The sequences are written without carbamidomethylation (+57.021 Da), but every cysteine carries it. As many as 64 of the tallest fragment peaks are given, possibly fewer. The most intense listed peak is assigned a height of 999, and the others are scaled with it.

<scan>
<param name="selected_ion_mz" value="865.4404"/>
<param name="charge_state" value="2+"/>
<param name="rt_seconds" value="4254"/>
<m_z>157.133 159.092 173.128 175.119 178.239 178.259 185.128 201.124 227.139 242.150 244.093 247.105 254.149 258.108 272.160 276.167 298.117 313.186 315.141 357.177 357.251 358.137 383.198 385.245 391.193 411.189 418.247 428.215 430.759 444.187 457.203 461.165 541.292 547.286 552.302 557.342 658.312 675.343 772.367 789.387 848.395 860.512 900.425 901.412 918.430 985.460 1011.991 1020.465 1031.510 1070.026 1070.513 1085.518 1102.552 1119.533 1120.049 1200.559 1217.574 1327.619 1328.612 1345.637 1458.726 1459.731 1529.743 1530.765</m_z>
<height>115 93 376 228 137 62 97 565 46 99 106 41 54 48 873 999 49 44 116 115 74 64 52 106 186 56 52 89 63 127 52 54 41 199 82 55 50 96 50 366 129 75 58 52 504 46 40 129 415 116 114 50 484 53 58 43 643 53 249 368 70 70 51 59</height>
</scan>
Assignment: SLALQDALENQGVDTR [0.99]
Elemental formula: C71H120N22O28 | Mass error: +1.2 ppm | Matched intensity: 78% | Precursor neutral mass: 1728.866 Da | Specificity: one end was not made by the enzyme | Residues the ladder does not order: S1-L2, G12-V13
Explained peaks: y(2) = 276.17, b(3) = 272.16, y(11) = 1217.57, b(2) = 201.12, y(8) = 918.43, y(10) = 1102.55, y(9) = 1031.51, a(2) = 173.13, y(12) = 1345.64, y(7) = 789.39, y(12)-NH3 = 1328.61, y(1) = 175.12, y(5) = 547.29, y(3) = 391.19, internal-LA-CO = 157.13, internal-LQD = 357.18, internal-QD = 244.09, b(4) = 385.25, internal-LQ = 242.15, internal-LA = 185.13, y(6) = 675.34, internal-ALQD = 428.22, a(4) = 357.25, y(13) isotope = 1459.73, y(13) = 1458.73, y(8)-H2O = 900.43, b(3)-H2O = 254.15, y(12)-H2O = 1327.62, y(6)-NH3 = 658.31, y(7)-NH3 = 772.37, y(10)-NH3 = 1085.52, internal-ALQ = 313.19, y(11)-NH3 = 1200.56

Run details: Sample from Moorella thermoacetica ATCC 39073. Proteomics of the Moorella thermoacetica-CdS photosynthetic biohybrid system, aiming to clarify electron transport, CO2 fixation and energy production. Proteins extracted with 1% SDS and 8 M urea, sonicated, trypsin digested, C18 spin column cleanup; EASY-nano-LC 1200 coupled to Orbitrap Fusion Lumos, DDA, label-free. Sample conditions: strain: ATCC 39073. enzyme=trypsin. The peptide ions were fragmented by HCD; the mass spectrometer was Orbitrap Fusion Lumos.